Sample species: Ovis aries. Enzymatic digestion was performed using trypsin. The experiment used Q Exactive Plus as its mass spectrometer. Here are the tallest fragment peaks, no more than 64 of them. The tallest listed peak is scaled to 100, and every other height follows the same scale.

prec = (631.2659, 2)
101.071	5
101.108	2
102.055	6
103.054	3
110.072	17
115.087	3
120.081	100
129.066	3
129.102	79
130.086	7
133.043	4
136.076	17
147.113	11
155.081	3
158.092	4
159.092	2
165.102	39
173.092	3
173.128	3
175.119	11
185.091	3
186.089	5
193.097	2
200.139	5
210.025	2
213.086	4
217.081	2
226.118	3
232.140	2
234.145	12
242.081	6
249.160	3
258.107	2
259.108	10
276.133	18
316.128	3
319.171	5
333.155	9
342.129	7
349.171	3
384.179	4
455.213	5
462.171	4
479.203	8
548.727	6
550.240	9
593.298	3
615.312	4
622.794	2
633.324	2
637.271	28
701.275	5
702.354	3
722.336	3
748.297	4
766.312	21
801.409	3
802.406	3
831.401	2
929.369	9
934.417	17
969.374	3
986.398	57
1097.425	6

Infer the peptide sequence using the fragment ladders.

The precursor ion (m/z 631.2659, charge 2+) has a neutral mass of 1260.517 Da.

Reading the y ions from the C-terminus, with water plus a proton (19.018) as the start:
y1 175.119: +156.101 = R
y2 232.140: +57.021 = G
y3 319.171: +87.031 = S
y4 479.203: +160.032 = C(+57.02)
y5 550.240: +71.037 = A
y6 637.271: +87.031 = S
y7 766.312: +129.041 = E
y8 929.369: +163.057 = Y
y9 986.398: +57.029 = G
Beyond the last y ion, up to the whole peptide (MH+): 275.13 = possibly F + Q, or K + M(+15.99)

Starting from a proton (1.007), the b series reads from the N-terminus:
b2 276.133: +275.126 = possibly F + Q, or K + M(+15.99)
b3 333.155: +57.022 = G

Sequence with mass gaps: [275.126 Da]GYESAC[Carbamidomethyl]SGR.

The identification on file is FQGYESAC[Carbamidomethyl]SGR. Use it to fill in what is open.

275.126 Da is FQ, whose residues add up to 275.127.
The peptide's calculated mass is 1260.519 Da.

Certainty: 0.99
Peak assignments: y1 (175.119), y2 (232.140), y3 (319.171), y4 (479.203), y5 (550.240), y6 (637.271), y7 (766.312), y8 (929.369), y9 (986.398), b2 (276.133), b3 (333.155), y1-NH3 (158.092), y4-NH3 (462.171), y7-H2O (748.297), y9-NH3 (969.374), y10-NH3 (1097.425), y10-H2O++ (548.727), b2-NH3 (259.108), b3-NH3 (316.128), internal-ES (217.081), imm Q (101.071), imm E (102.055), imm F (120.081), imm C(cam) (133.043), imm Y (136.076)